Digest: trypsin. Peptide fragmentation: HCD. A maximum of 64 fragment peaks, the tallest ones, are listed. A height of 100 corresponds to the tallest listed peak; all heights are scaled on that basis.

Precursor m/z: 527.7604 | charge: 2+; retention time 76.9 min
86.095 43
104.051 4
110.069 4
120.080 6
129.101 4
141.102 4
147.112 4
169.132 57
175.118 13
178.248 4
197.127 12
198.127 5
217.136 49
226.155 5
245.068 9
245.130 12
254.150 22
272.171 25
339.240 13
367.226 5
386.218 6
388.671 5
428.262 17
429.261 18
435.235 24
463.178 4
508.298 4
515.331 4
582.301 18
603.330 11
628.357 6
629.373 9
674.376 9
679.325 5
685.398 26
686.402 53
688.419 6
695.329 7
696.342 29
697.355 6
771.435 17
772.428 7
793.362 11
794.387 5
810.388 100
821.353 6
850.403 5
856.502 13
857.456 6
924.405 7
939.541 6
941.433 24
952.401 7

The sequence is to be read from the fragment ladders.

Taking the precursor at m/z 527.7604 with its charge of 2+, we get a neutral mass of 1053.506 Da.

The y series is read from the C-terminus and starts from water plus a proton (19.018):
y1 175.118: +156.100 = R
y2 272.171: +97.053 = P
y3 435.235: +163.064 = Y
y4 582.301: +147.066 = F
y5 696.342: +114.041 = N
y6 810.388: +114.046 = N
y7 941.433: +131.045 = M
Remaining mass between the last y ion and MH+: 113.08 = L/I

Peptide matched to the spectrum: LMNNFYPR, computed mass 1053.507 Da. The mass differences alone cannot distinguish L from I.

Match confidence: 99%
Fragment assignments:
| m/z | ion |
|---|---|
| 175.118 | y1 |
| 272.171 | y2 |
| 435.235 | y3 |
| 582.301 | y4 |
| 696.342 | y5 |
| 810.388 | y6 |
| 941.433 | y7 |
| 245.130 | b2 |
| 679.325 | y5-NH3 |
| 793.362 | y6-NH3 |
| 924.405 | y7-NH3 |
| 217.136 | a2 |
| 86.095 | immonium L/I |
| 104.051 | immonium M |
| 120.080 | immonium F |